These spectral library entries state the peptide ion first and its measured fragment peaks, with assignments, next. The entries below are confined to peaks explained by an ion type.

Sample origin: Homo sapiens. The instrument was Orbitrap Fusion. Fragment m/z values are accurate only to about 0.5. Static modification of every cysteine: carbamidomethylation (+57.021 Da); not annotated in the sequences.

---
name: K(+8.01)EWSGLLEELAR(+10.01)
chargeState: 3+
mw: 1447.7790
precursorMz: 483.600
x: [159.04, 167.09, 185.15, 238.16, 248.16, 256.14, 266.12, 351.20, 369.22, 370.32, 480.29, 498.29, 578.28, 596.27, 609.31, 627.30, 628.28, 691.36, 709.35, 710.33, 740.39, 741.41, 822.40]
ab: [84, 137, 479, 205, 79, 336, 97, 80, 482, 71, 130, 751, 86, 256, 240, 999, 352, 122, 538, 225, 286, 126, 86]
ann: ["imm W", "y1-18", "y1", "a2 or y2-18", "b2-18", "y2", "b2", "y3-18", "y3", "y3 isotope", "y4-18", "y4", "b5-18", "b5", "y5-18", "y5", "y5 isotope", "b6-18", "b6", "b6 isotope", "y6", "y6 isotope", "b7"]
P(correct): 0.99

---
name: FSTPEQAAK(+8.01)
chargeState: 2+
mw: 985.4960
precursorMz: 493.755
x: [137.08, 155.10, 207.11, 217.11, 226.12, 235.10, 297.17, 318.06, 326.33, 367.81, 408.19, 425.24, 554.33, 651.32, 652.35, 752.37, 839.35, 840.39]
ab: [405, 317, 455, 460, 229, 349, 172, 174, 622, 198, 213, 274, 296, 999, 413, 256, 191, 120]
ann: ["y1-18", "y1", "a2", "b2-18", "y2", "b2", "y3", "b3-18", "y6^2+", "y7-18^2+", "y4-17", "y4", "y5", "y6", "y6 isotope", "y7", "y8", "y8 isotope"]
P(correct): 0.99

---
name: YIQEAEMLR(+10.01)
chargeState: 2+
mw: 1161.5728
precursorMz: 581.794
x: [185.12, 249.15, 298.18, 429.23, 558.23, 629.22, 758.36, 759.32, 868.43, 886.41, 887.39, 961.43]
ab: [548, 976, 157, 246, 163, 488, 513, 196, 151, 999, 489, 212]
ann: ["y1", "a2", "y2", "y3", "y4", "y5", "y6", "y6 isotope", "y7-18", "y7", "y7 isotope", "b8-17"]
P(correct): 0.99

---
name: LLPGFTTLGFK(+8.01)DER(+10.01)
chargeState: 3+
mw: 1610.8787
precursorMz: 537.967
x: [185.10, 199.19, 227.17, 314.19, 385.23, 429.25, 441.94, 462.78, 492.22, 542.88, 565.37, 616.48, 644.94, 693.51, 712.35, 769.44, 770.38, 882.51, 883.41, 983.57, 984.55, 1084.58, 1085.59, 1288.66]
ab: [295, 667, 178, 999, 174, 176, 184, 487, 148, 200, 179, 143, 435, 264, 179, 728, 249, 347, 164, 293, 190, 260, 101, 94]
ann: ["y1", "a2", "b2", "y2", "y6^2+", "y3", "y7^2+ or b9-18^2+", "y12^3+", "y8^2+", "y9^2+", "y4", "y10^2+", "y11^2+", "y12^2+", "y5", "y6", "y6 isotope", "y7", "y7 isotope", "y8", "y8 isotope", "y9", "y9 isotope", "y11"]
P(correct): 0.99